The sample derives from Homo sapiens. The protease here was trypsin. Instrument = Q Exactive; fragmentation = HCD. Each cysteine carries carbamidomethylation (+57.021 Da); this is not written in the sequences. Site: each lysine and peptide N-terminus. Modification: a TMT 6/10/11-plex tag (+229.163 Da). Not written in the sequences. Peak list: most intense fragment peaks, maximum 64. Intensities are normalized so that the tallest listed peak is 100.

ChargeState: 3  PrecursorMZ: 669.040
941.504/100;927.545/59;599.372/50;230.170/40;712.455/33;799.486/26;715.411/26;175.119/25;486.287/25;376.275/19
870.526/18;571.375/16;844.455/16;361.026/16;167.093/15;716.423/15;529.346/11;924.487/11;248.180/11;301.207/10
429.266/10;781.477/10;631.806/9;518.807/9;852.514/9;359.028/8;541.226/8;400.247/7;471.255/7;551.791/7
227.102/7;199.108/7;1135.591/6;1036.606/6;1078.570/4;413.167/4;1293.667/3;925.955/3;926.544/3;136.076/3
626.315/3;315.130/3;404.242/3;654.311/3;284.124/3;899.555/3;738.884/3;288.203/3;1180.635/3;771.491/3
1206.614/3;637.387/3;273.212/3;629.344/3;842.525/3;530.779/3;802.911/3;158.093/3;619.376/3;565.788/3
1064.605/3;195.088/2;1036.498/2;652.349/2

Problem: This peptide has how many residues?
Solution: 17 amino acid residues.

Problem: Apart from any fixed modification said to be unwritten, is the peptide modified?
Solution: No, none to report.

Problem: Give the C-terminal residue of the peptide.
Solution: Arginine, written R.

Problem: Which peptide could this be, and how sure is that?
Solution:
- AQGLLSAGHPEGEQIIR, very high

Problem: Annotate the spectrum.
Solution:
158.09  y1-NH3
167.09  internal-GH-CO
175.12  y1
195.09  internal-GH
199.11  internal-PE-CO
227.10  internal-PE
230.17  tag ion
273.21  a1
284.12  internal-PEG
288.20  y2
301.21  b1
315.13  internal-GEQ
413.17  internal-PEGE
429.27  b2
471.26  y8 2+
486.29  b3
529.35  y4
530.78  y9-H2O 2+
541.23  internal-PEGEQ
571.38  a4
599.37  b4
654.31  internal-PEGEQI
712.46  b5
715.41  y6
738.88  b13 2+
771.49  a6
781.48  b6-H2O
799.49  b6
802.91  b14 2+
842.53  a7
844.46  y7
852.51  b7-H2O
870.53  b7
899.56  a8
927.55  b8
941.50  y8
1036.61  a9
1064.61  b9
1078.57  y9
1135.59  y10
1206.61  y11

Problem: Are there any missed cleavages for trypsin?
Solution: Zero missed sites.

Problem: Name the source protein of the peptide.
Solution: Spectrin beta chain, erythrocytic (SPTB, P11277), residues 1647 to 1663.